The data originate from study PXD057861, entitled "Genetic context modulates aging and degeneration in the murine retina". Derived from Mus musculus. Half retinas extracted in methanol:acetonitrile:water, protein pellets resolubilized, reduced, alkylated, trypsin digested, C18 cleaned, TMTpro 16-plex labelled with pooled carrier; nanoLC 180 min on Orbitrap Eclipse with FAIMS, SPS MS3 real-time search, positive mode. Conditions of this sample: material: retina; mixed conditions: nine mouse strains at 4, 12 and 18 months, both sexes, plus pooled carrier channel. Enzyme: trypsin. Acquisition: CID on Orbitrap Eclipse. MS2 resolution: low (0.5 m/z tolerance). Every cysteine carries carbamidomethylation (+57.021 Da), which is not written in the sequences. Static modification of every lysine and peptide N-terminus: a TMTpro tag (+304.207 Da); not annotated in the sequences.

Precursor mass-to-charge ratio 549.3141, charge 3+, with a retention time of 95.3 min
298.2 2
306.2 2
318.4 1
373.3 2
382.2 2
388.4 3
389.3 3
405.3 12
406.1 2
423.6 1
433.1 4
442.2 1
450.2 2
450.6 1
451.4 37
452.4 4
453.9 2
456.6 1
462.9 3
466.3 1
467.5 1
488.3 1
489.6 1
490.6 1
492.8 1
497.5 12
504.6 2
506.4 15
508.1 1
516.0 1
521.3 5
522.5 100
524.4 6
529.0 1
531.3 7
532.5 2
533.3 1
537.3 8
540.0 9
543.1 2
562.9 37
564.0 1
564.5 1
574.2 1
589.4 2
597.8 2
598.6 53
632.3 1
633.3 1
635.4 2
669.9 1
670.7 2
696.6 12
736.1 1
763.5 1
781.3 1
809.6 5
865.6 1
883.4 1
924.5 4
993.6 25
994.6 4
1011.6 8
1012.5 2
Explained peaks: 405.3 b4 2+; 451.4 y1; 462.9 b5 2+; 497.5 b6-H2O 2+; 506.4 b6 2+; 522.5 y2; 562.9 b7 2+; 635.4 y3; 696.6 b3; 809.6 b4; 924.5 b5; 993.6 b6-H2O; 994.6 b6-H2O isotope; 1011.6 b6; 1012.5 b6 isotope
ID: FDELDSIAK - 99%
Modified residues: only the fixed ones
Theoretical neutral mass: 1644.9220 Da
Matched intensity: 64%
Cleavages seen: 6 of 8
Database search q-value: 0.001
Protein match: Transitional endoplasmic reticulum ATPase (Vcp, Q01853)
Protein positions: 576-584
Taxon: Mus musculus
Peptide ends: one end was not made by the enzyme